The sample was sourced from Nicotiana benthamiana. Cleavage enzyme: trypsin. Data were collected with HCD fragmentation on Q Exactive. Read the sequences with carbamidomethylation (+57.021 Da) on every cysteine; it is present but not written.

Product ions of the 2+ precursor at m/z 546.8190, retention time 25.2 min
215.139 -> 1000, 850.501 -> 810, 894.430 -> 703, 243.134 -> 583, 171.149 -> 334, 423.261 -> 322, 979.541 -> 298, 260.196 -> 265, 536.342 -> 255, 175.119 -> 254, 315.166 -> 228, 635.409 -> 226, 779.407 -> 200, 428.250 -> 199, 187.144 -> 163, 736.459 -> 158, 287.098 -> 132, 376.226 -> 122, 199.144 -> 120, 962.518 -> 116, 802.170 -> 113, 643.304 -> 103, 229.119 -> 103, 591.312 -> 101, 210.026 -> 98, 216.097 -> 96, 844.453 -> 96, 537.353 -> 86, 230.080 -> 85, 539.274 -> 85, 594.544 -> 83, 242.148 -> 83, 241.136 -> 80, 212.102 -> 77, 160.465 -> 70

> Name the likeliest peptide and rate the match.
1. LENTVLYIK: very strong

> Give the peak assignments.
215.139 = a2; 216.097 = internal NT; 243.134 = b2; 260.196 = y2; 315.166 = internal NTV; 423.261 = y3; 428.250 = internal NTVL; 536.342 = y4; 539.274 = b5-H2O; 635.409 = y5; 736.459 = y6; 850.501 = y7; 962.518 = y8-NH3; 979.541 = y8

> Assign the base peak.
m/z 215.139 represents a2, namely the first 2 residues (LE), charge 1+, minus CO.

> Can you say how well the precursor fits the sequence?
Calculated m/z 546.8186 implies an error of +0.7 ppm.